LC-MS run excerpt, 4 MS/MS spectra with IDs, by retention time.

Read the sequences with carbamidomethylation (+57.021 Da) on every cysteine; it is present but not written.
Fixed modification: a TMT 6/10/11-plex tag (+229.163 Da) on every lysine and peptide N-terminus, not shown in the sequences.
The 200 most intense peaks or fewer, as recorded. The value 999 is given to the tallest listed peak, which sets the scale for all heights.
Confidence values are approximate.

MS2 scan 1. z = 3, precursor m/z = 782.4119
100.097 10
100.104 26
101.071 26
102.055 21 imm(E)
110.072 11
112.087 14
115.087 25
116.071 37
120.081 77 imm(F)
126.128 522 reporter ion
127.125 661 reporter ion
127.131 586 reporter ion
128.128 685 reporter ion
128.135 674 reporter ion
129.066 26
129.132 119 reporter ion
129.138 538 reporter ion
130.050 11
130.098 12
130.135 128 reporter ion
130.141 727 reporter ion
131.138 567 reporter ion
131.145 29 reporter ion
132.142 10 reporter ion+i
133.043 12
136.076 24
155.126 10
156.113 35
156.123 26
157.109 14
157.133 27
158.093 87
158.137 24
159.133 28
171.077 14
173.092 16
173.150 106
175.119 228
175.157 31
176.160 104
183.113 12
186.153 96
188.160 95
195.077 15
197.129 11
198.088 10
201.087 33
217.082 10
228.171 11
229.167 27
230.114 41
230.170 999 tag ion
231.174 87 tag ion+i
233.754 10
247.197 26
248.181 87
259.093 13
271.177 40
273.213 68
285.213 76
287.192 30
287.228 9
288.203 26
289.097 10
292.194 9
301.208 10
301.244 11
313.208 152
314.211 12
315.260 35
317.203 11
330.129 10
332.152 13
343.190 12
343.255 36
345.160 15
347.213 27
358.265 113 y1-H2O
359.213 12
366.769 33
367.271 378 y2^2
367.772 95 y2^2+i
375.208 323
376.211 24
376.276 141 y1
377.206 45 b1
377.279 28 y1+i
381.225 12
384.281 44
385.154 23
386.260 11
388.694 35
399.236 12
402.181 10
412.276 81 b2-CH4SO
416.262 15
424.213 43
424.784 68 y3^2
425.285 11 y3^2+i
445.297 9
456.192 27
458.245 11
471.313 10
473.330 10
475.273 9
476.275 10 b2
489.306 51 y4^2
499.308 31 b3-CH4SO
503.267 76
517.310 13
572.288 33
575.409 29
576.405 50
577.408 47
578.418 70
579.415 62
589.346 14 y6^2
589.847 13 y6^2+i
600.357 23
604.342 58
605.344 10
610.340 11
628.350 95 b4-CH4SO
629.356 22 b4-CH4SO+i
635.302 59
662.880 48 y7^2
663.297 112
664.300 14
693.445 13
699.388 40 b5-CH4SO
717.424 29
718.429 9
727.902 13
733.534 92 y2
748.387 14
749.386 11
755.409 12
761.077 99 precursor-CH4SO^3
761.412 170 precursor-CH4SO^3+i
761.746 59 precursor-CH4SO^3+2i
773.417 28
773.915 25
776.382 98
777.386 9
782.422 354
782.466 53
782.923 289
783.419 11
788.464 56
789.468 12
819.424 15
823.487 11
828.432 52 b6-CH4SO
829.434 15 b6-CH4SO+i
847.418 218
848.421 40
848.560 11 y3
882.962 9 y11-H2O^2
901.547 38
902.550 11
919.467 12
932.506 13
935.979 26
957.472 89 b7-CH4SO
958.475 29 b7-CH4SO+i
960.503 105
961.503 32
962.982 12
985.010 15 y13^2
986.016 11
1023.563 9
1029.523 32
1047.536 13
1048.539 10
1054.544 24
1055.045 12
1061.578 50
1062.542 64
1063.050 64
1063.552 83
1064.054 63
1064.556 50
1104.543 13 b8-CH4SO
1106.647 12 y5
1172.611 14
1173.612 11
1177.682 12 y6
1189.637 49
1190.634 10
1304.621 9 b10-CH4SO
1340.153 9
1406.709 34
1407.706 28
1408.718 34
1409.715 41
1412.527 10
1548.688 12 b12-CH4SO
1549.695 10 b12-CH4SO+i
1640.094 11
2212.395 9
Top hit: M(ox)VSEAEEFAEEDKK
Reliability: high
Modifications: oxidation on M1
Theoretical neutral mass: 2344.2077 Da
Share of listed intensity explained: 59%
Organism: Emiliania huxleyi

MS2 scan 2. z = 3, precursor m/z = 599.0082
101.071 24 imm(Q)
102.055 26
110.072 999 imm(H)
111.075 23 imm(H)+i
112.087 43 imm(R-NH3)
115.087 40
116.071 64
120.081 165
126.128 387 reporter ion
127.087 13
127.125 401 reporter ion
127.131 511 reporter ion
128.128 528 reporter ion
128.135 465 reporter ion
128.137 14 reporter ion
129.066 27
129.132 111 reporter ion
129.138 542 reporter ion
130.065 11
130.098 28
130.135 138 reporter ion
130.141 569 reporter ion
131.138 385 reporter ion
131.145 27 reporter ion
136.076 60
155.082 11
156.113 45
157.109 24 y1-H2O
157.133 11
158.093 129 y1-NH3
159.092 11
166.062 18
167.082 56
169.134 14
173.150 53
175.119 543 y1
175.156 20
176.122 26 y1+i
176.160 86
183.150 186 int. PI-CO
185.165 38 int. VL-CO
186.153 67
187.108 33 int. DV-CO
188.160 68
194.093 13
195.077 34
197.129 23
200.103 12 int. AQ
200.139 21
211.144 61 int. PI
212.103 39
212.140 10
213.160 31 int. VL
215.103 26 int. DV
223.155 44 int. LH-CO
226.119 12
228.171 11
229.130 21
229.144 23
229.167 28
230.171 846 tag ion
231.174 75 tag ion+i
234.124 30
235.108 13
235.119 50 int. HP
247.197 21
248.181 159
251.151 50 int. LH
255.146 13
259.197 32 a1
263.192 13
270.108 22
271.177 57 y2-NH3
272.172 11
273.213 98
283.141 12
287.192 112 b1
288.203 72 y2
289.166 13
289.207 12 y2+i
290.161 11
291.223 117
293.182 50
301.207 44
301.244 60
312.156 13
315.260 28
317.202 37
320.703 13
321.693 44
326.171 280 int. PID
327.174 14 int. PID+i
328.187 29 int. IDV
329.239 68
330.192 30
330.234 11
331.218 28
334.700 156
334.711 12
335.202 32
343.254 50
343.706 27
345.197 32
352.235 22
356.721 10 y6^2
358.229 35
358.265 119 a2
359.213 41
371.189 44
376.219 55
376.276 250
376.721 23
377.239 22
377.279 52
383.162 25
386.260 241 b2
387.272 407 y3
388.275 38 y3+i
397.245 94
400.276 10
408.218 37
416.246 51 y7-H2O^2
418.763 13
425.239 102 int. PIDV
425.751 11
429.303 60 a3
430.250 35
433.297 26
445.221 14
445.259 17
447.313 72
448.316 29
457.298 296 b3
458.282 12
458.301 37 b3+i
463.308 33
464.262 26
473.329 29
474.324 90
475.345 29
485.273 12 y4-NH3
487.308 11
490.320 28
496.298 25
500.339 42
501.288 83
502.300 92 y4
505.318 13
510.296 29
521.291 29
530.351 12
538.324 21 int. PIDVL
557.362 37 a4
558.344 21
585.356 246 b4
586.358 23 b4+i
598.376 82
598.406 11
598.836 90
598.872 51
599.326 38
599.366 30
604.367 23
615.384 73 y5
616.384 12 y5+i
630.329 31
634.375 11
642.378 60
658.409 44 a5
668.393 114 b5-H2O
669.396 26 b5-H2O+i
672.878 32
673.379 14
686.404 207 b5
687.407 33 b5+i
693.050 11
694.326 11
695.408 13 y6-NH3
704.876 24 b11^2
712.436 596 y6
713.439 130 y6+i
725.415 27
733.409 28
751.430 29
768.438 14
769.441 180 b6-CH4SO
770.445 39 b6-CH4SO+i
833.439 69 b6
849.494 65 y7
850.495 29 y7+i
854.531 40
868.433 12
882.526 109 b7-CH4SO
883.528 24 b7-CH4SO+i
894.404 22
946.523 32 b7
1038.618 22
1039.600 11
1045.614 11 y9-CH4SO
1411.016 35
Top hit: GVAQTM(ox)LHPIDVLR
Reliability: very high
Modifications: oxidation on M6
Theoretical neutral mass: 1794.0025 Da
Share of listed intensity explained: 72%

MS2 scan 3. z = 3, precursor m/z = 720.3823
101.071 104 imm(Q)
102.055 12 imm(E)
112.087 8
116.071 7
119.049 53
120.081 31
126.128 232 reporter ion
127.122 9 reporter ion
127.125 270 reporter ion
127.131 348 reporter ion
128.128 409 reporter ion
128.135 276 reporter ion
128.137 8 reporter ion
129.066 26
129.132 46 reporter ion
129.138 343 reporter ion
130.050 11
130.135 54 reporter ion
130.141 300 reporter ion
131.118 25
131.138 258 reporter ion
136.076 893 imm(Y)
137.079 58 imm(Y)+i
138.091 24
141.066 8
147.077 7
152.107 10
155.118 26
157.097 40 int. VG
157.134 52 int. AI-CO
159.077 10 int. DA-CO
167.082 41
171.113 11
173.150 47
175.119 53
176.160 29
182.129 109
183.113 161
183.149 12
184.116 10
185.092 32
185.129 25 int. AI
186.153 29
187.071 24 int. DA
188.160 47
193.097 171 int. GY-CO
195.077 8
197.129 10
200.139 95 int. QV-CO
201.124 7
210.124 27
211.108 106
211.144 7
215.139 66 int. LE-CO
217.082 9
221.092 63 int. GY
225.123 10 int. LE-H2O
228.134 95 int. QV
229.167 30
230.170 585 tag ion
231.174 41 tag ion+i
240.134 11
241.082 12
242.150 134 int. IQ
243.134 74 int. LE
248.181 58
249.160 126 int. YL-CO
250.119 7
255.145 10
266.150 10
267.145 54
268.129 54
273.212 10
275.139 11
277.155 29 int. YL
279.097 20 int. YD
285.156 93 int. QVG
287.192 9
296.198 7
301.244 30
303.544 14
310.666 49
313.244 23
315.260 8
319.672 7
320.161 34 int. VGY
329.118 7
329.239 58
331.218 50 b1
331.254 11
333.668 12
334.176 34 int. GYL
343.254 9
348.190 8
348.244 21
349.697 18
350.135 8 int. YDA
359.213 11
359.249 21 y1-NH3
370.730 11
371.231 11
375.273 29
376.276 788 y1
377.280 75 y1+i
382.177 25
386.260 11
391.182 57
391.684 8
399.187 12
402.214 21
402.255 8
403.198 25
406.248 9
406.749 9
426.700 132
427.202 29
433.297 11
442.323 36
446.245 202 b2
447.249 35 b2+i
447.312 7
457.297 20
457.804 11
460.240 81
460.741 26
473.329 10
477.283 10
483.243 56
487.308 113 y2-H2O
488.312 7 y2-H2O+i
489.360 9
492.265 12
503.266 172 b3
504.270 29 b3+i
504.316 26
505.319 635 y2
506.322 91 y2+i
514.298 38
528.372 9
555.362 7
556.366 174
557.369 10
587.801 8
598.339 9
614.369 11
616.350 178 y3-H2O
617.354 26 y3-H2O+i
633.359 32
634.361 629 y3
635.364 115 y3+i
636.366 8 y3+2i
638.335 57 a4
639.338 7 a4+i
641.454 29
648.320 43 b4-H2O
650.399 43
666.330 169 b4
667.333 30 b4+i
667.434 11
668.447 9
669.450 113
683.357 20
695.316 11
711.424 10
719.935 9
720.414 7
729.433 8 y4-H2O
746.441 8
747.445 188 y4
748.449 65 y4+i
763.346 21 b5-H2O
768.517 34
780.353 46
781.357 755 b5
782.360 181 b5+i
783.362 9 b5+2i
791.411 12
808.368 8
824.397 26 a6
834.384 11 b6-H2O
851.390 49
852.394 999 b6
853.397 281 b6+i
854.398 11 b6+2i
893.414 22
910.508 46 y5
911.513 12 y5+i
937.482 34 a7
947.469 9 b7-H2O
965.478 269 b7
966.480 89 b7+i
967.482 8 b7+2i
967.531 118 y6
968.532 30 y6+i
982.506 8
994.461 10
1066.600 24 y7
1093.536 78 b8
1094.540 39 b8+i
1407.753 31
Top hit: TDGYDAIQVGYLEEK
Reliability: very high
Modifications: only the fixed ones
Theoretical neutral mass: 2158.1200 Da
Share of listed intensity explained: 80%
Organism: Emiliania huxleyi

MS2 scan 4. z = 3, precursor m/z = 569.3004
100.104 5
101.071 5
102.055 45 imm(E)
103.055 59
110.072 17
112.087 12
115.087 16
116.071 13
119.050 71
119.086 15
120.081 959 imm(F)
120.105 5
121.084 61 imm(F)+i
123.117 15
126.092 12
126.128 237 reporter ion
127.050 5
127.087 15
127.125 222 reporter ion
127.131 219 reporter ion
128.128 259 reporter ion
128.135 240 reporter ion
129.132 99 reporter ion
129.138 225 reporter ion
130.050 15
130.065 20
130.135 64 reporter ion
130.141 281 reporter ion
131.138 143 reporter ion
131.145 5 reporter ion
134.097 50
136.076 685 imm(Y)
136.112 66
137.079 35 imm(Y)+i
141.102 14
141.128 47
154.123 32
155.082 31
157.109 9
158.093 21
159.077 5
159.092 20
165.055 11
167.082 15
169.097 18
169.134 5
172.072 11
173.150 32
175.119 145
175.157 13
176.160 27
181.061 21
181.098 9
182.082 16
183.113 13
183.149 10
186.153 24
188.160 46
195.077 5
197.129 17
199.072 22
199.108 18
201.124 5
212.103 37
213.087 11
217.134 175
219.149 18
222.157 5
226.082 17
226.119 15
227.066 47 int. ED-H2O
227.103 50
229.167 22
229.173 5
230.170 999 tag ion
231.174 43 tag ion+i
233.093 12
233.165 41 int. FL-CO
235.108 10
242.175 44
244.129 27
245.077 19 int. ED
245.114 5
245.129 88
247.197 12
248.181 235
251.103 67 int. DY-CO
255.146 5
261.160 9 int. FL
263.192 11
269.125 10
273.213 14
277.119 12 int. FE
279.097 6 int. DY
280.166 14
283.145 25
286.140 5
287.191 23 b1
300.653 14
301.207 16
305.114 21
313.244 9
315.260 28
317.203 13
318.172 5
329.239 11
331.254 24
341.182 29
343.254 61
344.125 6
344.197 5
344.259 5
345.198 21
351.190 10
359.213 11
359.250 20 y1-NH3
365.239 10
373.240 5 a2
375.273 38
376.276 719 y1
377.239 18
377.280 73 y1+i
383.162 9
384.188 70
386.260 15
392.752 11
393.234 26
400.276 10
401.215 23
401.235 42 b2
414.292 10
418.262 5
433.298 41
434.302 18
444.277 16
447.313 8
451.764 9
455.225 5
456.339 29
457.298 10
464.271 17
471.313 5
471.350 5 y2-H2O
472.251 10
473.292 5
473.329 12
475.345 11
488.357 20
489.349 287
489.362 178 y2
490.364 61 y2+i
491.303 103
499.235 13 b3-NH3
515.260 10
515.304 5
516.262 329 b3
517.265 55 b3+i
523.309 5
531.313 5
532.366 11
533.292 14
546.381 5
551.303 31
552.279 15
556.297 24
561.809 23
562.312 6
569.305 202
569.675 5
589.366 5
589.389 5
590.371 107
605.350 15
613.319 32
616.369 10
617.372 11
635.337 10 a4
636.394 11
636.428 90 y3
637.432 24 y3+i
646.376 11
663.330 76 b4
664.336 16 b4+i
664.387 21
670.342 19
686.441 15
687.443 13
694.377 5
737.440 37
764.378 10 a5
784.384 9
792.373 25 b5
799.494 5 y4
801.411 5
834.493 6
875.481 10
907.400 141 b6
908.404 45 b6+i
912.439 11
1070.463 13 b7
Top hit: GNDFEDYFLK
Reliability: very high
Modifications: only the fixed ones
Theoretical neutral mass: 1704.8765 Da
Share of listed intensity explained: 65%

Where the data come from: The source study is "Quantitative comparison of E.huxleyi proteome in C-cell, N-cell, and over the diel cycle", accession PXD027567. The sample originates from Emiliania huxleyi. Peptides were produced with trypsin as the protease. Instrument: Q Exactive HF (fragmentation by HCD).